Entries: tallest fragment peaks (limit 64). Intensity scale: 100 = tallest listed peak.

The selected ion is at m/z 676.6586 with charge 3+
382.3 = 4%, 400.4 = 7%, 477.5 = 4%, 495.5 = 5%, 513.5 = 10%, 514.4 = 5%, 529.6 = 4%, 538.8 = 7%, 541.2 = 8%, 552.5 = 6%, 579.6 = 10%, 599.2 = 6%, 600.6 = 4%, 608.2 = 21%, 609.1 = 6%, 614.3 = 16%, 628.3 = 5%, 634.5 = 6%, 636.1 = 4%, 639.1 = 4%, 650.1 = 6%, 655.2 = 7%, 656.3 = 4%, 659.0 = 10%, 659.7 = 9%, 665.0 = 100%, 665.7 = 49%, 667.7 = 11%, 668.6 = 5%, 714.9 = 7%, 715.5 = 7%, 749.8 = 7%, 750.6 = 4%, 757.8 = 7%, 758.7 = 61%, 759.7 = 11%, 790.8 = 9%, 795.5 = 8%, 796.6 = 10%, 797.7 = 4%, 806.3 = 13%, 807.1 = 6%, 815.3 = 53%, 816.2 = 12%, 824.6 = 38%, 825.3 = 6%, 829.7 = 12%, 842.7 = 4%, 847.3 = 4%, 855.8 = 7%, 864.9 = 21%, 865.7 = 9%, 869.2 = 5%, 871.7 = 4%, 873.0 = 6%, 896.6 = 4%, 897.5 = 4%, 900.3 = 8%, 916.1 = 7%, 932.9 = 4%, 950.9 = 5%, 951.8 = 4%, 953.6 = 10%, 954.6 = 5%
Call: GATAVISTIGGFGTNEEM[Oxidation]EK (99%)
Modifications: oxidation on M18 | Calculated mass: 2026.9517 Da | Precursor mass error: +1.1 ppm | Explained intensity: 40% | Bonds covered: 11 of 19 | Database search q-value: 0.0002 | Observed mass: 2026.954 Da
Labelled peaks: y14++ at 758.7, y15++ at 815.3, b15-H2O++ at 665.7, y11++ at 608.2, y16++ at 864.9, b6 at 513.5, b9-H2O at 796.6, y8 at 953.6, y10++ at 579.6, y17++ at 900.3, y6 at 795.5, b5 at 400.4, y4 at 552.5, y8 isotope at 954.6, b7 at 600.6, b9-H2O isotope at 797.7, b10 at 871.7, y7 at 896.6

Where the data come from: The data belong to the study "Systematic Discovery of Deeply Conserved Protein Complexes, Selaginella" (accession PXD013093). Taxonomy: Selaginella moellendorffii. Conditions of this sample: run type: fraction series; material: green tissue; extract: native protein extract, size exclusion chromatography; fraction: SEC fraction 23. The sample was digested using trypsin. MS/MS acquired on Orbitrap Fusion Lumos. Expect fragment mass errors of up to 0.5 m/z.